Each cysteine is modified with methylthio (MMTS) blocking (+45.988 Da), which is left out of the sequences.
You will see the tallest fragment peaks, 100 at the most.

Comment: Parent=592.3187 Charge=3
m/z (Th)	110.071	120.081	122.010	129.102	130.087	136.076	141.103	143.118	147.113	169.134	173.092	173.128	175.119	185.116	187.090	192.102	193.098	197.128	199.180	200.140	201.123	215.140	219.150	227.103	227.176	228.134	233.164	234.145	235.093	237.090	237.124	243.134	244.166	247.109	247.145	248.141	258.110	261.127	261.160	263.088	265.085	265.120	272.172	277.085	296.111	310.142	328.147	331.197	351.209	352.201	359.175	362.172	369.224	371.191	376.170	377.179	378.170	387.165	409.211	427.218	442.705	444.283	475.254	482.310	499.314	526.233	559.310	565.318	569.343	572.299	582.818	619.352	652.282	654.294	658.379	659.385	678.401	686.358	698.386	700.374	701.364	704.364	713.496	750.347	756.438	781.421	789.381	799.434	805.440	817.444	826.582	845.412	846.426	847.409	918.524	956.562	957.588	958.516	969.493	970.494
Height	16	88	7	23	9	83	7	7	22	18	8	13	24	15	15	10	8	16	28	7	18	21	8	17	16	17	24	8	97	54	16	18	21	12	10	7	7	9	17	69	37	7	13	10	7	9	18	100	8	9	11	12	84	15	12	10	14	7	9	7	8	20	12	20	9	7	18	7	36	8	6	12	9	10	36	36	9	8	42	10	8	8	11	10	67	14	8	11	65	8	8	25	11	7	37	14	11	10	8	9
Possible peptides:
- LEQFVSILM[Oxidation]ESIPPR, probability 99%
Elemental formula: C80H131N19O24S; Monoisotopic mass: 1773.9335 Da; Error: +0.4 ppm; Matched intensity: 24%; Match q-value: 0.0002; Source protein: Purine nucleoside phosphorylase (Pnp, P85973); Precursor neutral mass: 1773.934 Da
Peak annotations:
mz,ion
175.119,y1
272.172,y2
369.224,y3
185.116,y3²⁺
482.310,y4
569.343,y5
698.386,y6
845.412,y7
958.516,y8
243.134,b2
371.191,b3
704.364,b6
817.444,b7
352.201,y3-NH3
781.421,y7-CH4SO
686.358,b6-H2O
799.434,b7-H2O
215.140,a2
427.218,internal ESIP
120.081,F immonium

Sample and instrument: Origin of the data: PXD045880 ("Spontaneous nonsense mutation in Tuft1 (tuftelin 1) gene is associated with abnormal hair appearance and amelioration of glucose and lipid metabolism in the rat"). Sample source (organism): Rattus norvegicus. Sample conditions: strain: BXH6 recombinant inbred; material: liver; genotype: Tuft1 nonsense mutant. Proteins were proteolysed with trypsin. Acquisition details: instrument Orbitrap Exploris 480, fragmentation HCD.